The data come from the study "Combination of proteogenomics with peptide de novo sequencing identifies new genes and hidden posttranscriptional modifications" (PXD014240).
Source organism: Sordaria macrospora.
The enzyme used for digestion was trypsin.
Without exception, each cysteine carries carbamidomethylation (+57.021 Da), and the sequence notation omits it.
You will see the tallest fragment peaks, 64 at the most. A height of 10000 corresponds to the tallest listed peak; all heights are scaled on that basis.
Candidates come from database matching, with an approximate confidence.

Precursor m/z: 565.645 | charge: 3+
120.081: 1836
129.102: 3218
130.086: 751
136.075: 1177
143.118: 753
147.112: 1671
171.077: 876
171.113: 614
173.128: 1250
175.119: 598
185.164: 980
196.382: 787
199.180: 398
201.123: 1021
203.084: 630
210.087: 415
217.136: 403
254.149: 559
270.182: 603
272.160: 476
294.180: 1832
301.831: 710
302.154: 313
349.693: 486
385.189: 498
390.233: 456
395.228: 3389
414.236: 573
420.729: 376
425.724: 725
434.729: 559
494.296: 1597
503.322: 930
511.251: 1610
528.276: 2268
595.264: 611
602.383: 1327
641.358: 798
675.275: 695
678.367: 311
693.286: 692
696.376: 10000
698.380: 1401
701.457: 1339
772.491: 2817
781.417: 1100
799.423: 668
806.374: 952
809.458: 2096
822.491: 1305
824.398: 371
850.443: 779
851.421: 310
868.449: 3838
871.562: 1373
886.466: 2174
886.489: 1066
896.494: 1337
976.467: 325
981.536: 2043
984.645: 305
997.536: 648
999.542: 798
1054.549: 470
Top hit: KGEVNLGTSIMAVTFK 0.99
PTMs: none; Chemical formula: C75H127N19O23S; Bond coverage: 11 of 15; Organism: Sordaria macrospora; Order not shown by the fragments: K1-V4, M11-A12
Peaks accounted for:
120.081: 1836 imm F
129.102: 3218 y1-H2O
130.086: 751 y1-NH3
136.075: 1177 unassigned
143.118: 753 LG-CO internal
147.112: 1671 y1
171.077: 876 unassigned
171.113: 614 LG internal
173.128: 1250 SI-CO internal
175.119: 598 unassigned
185.164: 980 unassigned
196.382: 787 unassigned
199.180: 398 unassigned
201.123: 1021 SI internal
203.084: 630 MA internal
210.087: 415 unassigned
217.136: 403 unassigned
254.149: 559 LGT-H2O internal
270.182: 603 unassigned
272.160: 476 LGT internal
294.180: 1832 y2
301.831: 710 unassigned
302.154: 313 MAV internal
349.693: 486 b7^2
385.189: 498 unassigned
390.233: 456 unassigned
395.228: 3389 y3
414.236: 573 b4
420.729: 376 unassigned
425.724: 725 unassigned
434.729: 559 b9-H2O^2
494.296: 1597 y4
503.322: 930 unassigned
511.251: 1610 b5-NH3
528.276: 2268 b5
595.264: 611 unassigned
602.383: 1327 unassigned
641.358: 798 b6
675.275: 695 unassigned
678.367: 311 y6-H2O
693.286: 692 unassigned
696.376: 10000 y6
698.380: 1401 b7
701.457: 1339 unassigned
772.491: 2817 unassigned
781.417: 1100 b8-H2O
799.423: 668 b8
806.374: 952 unassigned
809.458: 2096 y7
822.491: 1305 unassigned
824.398: 371 unassigned
850.443: 779 unassigned
851.421: 310 unassigned
868.449: 3838 b9-H2O
871.562: 1373 unassigned
886.466: 2174 b9
886.489: 1066 unassigned
896.494: 1337 y8
976.467: 325 unassigned
981.536: 2043 b10-H2O
984.645: 305 unassigned
997.536: 648 y9
999.542: 798 b10
1054.549: 470 y10
Probable co-eluting peptide: QSGSTYSLVAVVLKDK, 3+, precursor 565.65. Ions: y3 390.233, y5 602.383, y6 701.457, y7 772.491, y8 871.562, y9 984.645